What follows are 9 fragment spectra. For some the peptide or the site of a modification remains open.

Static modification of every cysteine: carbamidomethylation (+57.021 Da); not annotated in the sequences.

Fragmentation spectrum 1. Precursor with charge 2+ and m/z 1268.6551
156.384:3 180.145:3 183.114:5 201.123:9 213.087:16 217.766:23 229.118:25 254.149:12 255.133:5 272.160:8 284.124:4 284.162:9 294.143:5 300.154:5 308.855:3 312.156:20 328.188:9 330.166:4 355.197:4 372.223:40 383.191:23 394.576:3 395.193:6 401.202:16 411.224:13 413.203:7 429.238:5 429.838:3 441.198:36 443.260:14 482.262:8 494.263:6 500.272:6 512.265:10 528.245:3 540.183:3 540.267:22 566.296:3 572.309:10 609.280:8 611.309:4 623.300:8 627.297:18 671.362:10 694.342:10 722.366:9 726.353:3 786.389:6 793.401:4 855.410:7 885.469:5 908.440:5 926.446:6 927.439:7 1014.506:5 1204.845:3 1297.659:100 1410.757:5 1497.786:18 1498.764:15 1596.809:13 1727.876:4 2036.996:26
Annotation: 372.223 is y4, 443.260 is y5, 572.309 is y6, 671.362 is y7, 786.389 is y8, 885.469 is y9, 1014.506 is y10, 1297.659 is y13, 1410.757 is y14, 1497.786 is y15, 229.118 is b2, 328.188 is b3, 429.238 is b4, 500.272 is b5, 355.197 is y4-NH3, 411.224 is b4-H2O, 482.262 is b5-H2O, 694.342 is b7-H2O, 793.401 is b8-H2O, 201.123 is a2, 213.087 is PD internal, 254.149 is VTA-H2O internal, 272.160 is VTA internal, 284.124 is APD internal, 284.162 is PSV internal, 300.154 is VEA internal, 312.156 is PDV internal, 330.166 is EVT internal, 383.191 is APDV internal, 401.202 is EVTA internal, 413.203 is PSVE internal, 441.198 is PDVE internal, 540.267 is PDVEV internal, 627.297 is PDVEVS internal
Assignment: VEVTAPDVEVSLPSVEVDVEAPGAK, 99%

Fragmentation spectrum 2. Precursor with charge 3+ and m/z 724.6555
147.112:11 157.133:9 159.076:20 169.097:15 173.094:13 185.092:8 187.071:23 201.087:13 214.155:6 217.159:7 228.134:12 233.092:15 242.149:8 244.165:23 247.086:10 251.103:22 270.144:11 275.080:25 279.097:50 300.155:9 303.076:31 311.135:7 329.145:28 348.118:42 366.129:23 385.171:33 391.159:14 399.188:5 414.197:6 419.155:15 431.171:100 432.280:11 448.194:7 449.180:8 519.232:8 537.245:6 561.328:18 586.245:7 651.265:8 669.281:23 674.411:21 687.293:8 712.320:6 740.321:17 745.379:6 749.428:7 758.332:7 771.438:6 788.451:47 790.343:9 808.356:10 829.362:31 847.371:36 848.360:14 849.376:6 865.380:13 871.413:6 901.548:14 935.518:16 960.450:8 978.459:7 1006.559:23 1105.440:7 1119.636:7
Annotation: 187.071 is b2, 159.076 is a2
Assignment: ADDAGAAGGPGGPGGPGM[Oxidation]GNRGGFR, 60%; DEAGPAPPCM[Oxidation]MHSRAMGRGK, 5%
Different peptides fit this precursor.

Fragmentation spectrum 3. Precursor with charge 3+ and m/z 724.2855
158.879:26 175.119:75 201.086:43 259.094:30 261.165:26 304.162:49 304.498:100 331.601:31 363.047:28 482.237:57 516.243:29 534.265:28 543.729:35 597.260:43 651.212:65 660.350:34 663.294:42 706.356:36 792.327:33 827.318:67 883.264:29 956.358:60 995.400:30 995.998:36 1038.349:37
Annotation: 175.119 is y1, 482.237 is y4, 597.260 is y5, 827.318 is y7, 956.358 is y8, 543.729 is b9++
Assignment: KFNHDGEEEEEDDDYGSR, 90%

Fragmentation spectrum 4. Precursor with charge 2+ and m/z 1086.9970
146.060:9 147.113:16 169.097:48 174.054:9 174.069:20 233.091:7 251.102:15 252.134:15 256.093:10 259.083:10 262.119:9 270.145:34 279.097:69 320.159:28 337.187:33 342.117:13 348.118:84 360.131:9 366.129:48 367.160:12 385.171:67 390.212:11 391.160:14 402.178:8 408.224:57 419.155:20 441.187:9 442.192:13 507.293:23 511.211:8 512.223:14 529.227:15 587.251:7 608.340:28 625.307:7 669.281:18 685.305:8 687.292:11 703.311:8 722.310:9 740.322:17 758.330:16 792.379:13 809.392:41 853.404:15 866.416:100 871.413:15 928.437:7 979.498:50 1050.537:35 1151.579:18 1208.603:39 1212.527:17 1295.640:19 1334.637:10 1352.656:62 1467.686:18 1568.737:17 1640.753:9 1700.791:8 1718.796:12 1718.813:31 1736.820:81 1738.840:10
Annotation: 147.113 is y1
Assignment: SIEMSM[Oxidation]KCASQLKEEEEK, 30%; SIEM[Oxidation]SMKCASQLKEEEEK, 30%
The doubt is over which residue is modified.

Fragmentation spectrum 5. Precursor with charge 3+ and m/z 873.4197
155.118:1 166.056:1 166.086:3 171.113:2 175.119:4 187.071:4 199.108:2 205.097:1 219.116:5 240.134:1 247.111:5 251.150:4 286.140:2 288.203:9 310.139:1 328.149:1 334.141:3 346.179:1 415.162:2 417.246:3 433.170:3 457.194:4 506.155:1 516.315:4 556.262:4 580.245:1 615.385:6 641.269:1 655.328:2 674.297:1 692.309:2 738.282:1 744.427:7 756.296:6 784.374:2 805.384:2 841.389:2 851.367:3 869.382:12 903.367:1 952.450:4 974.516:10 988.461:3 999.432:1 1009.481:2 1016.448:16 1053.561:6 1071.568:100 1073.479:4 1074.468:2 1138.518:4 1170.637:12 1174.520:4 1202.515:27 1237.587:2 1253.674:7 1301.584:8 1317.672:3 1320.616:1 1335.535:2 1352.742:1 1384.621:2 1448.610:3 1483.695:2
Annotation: 175.119 is y1, 288.203 is y2, 417.246 is y3, 1448.610 is y11, 251.150 is b4++, 1170.637 is b11
Assignment: QMKLGLVSPESMDNYSHFHELR, 60%

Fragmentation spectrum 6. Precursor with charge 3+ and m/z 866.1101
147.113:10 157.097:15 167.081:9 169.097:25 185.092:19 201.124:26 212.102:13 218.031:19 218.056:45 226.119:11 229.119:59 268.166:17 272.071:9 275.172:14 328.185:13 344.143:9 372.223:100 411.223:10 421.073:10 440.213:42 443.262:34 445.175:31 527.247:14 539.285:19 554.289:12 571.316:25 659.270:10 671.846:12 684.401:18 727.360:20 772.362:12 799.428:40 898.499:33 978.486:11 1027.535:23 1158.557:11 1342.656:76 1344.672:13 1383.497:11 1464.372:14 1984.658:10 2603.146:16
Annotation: 147.113 is y1, 275.172 is y3, 372.223 is y4, 443.262 is y5, 571.316 is y6, 684.401 is y7, 799.428 is y8, 898.499 is y9, 1027.535 is y10, 1342.656 is y13, 671.846 is y13++, 229.119 is b2, 328.185 is b3, 727.360 is b7, 554.289 is y6-NH3, 411.223 is b4-H2O, 201.124 is a2, 157.097 is SP-CO internal, 167.081 is SP-H2O internal, 169.097 is AP internal, 185.092 is SP internal, 212.102 is PN internal, 226.119 is APG internal, 344.143 is EVD internal, 440.213 is PNLD internal, 445.175 is PSME internal, 659.270 is PSMEVD internal
Assignment: VEVTSPNLDVSLPSMEVDIQAPGAK, 99%

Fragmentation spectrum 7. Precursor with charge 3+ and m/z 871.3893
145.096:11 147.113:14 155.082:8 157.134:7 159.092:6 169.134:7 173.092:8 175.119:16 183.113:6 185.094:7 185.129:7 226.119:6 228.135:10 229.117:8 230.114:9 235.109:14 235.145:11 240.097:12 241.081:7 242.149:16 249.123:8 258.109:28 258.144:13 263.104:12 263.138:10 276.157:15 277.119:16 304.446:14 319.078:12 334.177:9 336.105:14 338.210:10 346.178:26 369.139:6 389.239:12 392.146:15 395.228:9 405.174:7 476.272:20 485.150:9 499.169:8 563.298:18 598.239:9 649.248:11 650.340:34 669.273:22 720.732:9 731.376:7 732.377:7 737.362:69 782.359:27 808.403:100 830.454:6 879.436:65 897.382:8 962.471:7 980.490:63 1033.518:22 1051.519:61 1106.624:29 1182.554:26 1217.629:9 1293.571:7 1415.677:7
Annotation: 147.113 is y1, 276.157 is y2, 389.239 is y3, 476.272 is y4, 563.298 is y5, 650.340 is y6, 737.362 is y7, 808.403 is y8, 879.436 is y9, 258.144 is y2-H2O, 962.471 is y10-CH4SO, 1033.518 is y11-CH4SO, 230.114 is AAS internal, 334.177 is YVA internal, 392.146 is DFE internal, 405.174 is FEQ internal
Assignment: LCYVALDFEQEM[Oxidation]AM[Oxidation]AASSSSLEK, 90%

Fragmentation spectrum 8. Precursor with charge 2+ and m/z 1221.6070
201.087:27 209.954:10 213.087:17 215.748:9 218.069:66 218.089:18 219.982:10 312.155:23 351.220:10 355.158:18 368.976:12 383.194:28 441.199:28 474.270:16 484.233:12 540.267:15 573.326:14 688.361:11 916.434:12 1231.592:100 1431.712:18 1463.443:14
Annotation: 474.270 is y4, 573.326 is y5, 688.361 is y6, 1231.592 is y11, 1431.712 is y13, 201.087 is b2, 383.194 is b4-H2O, 213.087 is PD internal, 312.155 is PDV internal, 441.199 is PDVE internal, 540.267 is PDVEV internal
Assignment: AEVTAPDVEVSLPSMEVDVQAQK, 90%

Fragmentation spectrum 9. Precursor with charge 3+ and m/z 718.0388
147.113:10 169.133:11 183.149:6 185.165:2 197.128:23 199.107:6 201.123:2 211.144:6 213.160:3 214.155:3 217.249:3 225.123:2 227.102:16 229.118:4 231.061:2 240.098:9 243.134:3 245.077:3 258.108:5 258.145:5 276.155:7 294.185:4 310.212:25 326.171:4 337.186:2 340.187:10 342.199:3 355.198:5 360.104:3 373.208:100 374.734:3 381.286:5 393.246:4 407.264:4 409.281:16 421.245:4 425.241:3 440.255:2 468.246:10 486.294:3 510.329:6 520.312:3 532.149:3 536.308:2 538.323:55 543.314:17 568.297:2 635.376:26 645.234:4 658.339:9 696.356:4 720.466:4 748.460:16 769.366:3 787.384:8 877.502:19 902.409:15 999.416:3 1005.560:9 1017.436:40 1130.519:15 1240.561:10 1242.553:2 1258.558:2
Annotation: 147.113 is y1, 276.155 is y2, 373.208 is y3, 486.294 is y4, 258.145 is y2-H2O, 355.198 is y3-H2O, 340.187 is LPE internal, 342.199 is VEL internal
Assignment: LAEHVELSDTIQVACLPEK, 30%

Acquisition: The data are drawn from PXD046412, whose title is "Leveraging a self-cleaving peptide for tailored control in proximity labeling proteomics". Origin (species): Homo sapiens. Protein digestion was performed with trypsin. Tandem mass spectra were obtained on Q Exactive HF. Fragments with a clear isotope pattern were recalculated as singly charged ions.